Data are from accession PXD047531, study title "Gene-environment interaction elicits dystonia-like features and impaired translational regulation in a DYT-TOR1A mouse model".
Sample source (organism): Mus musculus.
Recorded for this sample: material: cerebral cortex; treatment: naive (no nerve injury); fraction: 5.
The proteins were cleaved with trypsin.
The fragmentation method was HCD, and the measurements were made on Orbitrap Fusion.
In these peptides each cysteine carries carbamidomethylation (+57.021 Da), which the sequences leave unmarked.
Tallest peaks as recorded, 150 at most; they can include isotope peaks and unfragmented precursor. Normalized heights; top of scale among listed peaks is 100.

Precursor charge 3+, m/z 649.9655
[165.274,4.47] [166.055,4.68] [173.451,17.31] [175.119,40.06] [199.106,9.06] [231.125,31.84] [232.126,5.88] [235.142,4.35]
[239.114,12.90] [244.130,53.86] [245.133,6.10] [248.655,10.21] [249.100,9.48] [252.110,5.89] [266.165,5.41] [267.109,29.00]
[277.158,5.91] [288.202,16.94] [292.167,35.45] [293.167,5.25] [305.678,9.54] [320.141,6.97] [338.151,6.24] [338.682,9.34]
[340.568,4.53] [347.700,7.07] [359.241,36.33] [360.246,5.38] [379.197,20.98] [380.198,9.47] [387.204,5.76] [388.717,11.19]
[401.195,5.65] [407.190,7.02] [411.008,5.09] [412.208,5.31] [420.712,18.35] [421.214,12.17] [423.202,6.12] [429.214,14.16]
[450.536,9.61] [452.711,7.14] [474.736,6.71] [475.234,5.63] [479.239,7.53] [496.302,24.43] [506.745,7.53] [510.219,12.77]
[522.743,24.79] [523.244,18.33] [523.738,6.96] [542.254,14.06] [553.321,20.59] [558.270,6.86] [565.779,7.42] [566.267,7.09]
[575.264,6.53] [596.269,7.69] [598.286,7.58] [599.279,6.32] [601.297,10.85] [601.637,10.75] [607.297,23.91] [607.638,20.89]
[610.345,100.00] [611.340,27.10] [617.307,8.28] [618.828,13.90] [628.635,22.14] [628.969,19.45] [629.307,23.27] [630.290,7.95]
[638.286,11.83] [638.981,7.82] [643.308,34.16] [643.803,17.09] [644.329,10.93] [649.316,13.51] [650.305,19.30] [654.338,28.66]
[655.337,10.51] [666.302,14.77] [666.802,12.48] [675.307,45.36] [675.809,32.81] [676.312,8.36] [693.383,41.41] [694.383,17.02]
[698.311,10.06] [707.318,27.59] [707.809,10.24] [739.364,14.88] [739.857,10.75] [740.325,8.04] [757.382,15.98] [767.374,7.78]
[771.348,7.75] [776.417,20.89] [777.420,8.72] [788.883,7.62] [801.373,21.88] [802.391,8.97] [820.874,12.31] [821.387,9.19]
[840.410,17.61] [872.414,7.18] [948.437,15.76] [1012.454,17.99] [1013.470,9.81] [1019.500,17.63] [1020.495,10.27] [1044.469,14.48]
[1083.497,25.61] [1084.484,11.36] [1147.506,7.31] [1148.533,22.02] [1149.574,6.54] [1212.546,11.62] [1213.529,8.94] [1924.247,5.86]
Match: SGVYKHEAGDM[Oxidation]M[Oxidation]GGHAIR (99%)
Modifications: oxidation on M11 and oxidation on M12
Matched intensity: 50%
Cleavages seen: 14 of 17
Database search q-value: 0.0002
Precursor neutral mass: 1946.875 Da
Stretches of unproven order: S1-V3, H6-E7
Assigned peaks: y1 175.12, b3 244.13, b3 isotope 245.13, y4++ 248.66, internal-GGH 252.11, y2 288.20, y6++ 305.68, y3 359.24, y3 isotope 360.25, y7++ 379.20, b7++ 401.20, b4 407.19, y8-CH4SO++ 420.71, y8-CH4SO++ isotope 421.21, y8++ 452.71, y4 496.30, y9++ 510.22, b10++ 522.74, b10++ isotope 523.24, y5 553.32, internal-YKHE 558.27, b11++ 596.27, y6 610.35, parent-CH4SO+++ 628.64, parent-CH4SO+++ isotope 628.97, parent-CH4SO+++ 2nd isotope 629.31, b6-H2O 654.34, b6-H2O isotope 655.34, y13-CH4SO++ 675.31, y13-CH4SO++ isotope 675.81, y13-CH4SO++ 2nd isotope 676.31, y7-CH4SO 693.38, y7-CH4SO isotope 694.38, y13-H2O++ 698.31, y13++ 707.32, y7 757.38, y14++ 771.35, b7 801.37, y8-CH4SO 840.41, b8 872.41, b10 1044.47, y11-CH4SO 1083.50, y11 1147.51, y12-CH4SO 1212.55